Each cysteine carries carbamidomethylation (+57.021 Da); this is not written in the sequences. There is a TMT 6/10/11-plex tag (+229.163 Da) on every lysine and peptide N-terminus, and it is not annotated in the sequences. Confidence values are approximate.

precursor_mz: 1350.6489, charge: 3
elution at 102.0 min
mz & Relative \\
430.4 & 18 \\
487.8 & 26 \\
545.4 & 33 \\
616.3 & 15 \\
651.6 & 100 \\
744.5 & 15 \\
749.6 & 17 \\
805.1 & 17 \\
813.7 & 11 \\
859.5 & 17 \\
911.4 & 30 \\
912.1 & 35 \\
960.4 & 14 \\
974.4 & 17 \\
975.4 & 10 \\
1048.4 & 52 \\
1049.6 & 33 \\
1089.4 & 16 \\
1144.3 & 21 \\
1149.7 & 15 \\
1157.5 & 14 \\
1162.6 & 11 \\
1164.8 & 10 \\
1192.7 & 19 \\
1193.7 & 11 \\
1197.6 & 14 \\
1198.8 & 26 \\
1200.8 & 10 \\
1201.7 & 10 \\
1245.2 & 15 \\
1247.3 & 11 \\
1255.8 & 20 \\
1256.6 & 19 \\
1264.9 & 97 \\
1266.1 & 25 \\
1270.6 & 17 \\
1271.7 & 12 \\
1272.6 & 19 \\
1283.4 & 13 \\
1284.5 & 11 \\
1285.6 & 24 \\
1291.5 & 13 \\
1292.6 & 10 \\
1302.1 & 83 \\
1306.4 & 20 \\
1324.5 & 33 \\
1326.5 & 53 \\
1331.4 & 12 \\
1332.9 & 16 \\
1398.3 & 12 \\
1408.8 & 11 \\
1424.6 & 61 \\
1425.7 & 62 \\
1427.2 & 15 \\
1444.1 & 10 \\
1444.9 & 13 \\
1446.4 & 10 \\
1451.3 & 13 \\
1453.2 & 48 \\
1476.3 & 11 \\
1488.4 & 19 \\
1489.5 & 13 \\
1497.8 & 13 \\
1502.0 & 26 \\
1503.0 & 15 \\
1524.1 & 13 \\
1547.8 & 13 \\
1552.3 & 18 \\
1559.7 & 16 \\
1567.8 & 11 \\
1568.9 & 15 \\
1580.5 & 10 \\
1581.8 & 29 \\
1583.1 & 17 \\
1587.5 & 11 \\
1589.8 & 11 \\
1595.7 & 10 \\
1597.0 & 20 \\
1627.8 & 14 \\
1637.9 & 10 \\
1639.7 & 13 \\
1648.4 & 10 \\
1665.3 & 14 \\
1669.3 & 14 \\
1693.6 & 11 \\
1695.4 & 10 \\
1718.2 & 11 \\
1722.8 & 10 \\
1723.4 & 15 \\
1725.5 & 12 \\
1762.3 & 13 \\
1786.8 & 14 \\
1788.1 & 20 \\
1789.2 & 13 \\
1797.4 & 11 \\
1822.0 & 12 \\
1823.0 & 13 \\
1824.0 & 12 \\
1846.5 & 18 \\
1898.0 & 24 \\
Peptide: ISGEFGLDNFDSQFTNEPVQLT[Phospho]PDDDDIVRK
Estimated confidence: 99%
PTMs: phosphorylation on T22
Chemical formula: C169[13C]8H272N41[15N]2O63P
Backbone bonds with an ion: 8 of 30
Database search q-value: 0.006
Protein match: Protein kinase C iota type (PRKCI, P41743)
Position in protein: 543-573
Measured neutral mass: 4048.925 Da
What each peak is: 430.4: b2, 545.4: y7++, 1048.4: b8, 1049.6: b8 M+1, 1162.6: b9, 1264.9: y20-H3PO4++, 1302.1: y9, 1326.5: b22-H3PO4++, 1424.6: b11, 1425.7: b11 M+1, 1444.9: y22++, 1453.2: y23-H3PO4++, 1502.0: y23++, 1559.7: y24++, 1587.5: b26-H2O++, 1718.2: y27++, 1822.0: y14-H3PO4

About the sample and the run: The material is from Homo sapiens. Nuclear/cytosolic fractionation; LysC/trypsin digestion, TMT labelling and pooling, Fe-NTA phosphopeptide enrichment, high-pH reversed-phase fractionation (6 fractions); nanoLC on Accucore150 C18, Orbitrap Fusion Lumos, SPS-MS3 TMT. Recorded for this sample: strain: HEK293T; material: cells; extract: phosphopeptide enrichment (Fe-NTA); fraction: 6. The proteins had been digested by trypsin. MS/MS on Orbitrap Fusion Lumos, fragmentation by CID. Low-resolution MS/MS; allow 0.5 m/z on fragment masses.